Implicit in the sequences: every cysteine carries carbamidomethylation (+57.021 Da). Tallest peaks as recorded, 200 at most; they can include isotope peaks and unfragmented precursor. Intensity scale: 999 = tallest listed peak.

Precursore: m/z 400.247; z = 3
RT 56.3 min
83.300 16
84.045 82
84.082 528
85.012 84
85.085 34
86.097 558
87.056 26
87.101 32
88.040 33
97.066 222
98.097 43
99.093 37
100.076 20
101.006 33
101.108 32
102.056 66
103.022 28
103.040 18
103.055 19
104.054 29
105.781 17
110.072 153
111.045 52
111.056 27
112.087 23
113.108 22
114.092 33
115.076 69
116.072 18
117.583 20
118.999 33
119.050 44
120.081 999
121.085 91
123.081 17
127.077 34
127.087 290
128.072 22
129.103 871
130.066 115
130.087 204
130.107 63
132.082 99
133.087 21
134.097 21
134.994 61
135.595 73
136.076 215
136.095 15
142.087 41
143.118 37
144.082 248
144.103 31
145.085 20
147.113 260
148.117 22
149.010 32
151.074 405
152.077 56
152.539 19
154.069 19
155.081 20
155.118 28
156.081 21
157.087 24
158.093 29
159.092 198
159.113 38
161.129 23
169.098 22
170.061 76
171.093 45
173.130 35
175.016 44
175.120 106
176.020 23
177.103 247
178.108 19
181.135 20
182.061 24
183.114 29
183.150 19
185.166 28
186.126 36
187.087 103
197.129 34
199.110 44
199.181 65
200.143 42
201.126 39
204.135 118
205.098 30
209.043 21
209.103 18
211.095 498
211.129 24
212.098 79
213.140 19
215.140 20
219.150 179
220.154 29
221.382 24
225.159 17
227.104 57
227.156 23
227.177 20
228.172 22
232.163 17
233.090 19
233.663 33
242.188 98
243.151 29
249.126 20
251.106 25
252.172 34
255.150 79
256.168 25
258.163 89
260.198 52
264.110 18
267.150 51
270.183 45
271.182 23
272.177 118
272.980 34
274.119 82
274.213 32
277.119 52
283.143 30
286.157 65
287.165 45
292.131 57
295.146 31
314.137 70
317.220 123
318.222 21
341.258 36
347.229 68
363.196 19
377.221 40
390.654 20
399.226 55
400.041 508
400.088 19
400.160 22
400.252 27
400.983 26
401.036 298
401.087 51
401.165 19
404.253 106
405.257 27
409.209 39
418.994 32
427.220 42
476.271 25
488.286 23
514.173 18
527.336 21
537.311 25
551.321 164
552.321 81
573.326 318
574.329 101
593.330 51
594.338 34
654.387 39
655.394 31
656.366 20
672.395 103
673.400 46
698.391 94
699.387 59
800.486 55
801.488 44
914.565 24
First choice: VWLKVPESIK
Assignment confidence: very strong
Mods: none | Formula: C58H95N13O14 | Theoretical neutral mass: 1197.7121 Da | Matched intensity: 30% | From protein: 3-isopropylmalate dehydratase large subunit (leuC, Q1Q122) | Location: 160-169 | Observed mass: 1197.719 Da | Stretches of unproven order: V1-W2
Peak annotations: 147.113 y1; 260.198 y2; 347.229 y3; 476.271 y4; 573.326 y5; 287.165 y5^2; 672.395 y6; 800.486 y7; 286.157 b2; 527.336 b4; 129.103 y1-H2O; 130.087 y1-NH3; 242.188 y2-H2O; 654.387 y6-H2O; 258.163 a2; 84.045 E-H2O immonium; 84.082 K-NH3 immonium; 86.097 L/I immonium; 101.108 K immonium; 102.056 E immonium; 159.092 W immonium; 85.085 K-NH3 immonium isotope; 87.101 L/I immonium isotope; 130.107 y1-H2O isotope; 148.117 y1 isotope; 574.329 y5 isotope; 655.394 y6-H2O isotope; 673.400 y6 isotope; 801.488 y7 isotope

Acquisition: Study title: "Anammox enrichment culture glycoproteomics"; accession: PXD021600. Species in the dataset: Candidatus Kuenenia stuttgartensis and Candidatus Brocadia sapporoensis. Sample details: material: enrichment culture biomass. Digested with trypsin. The spectra come from Q Exactive, and fragmentation was by HCD.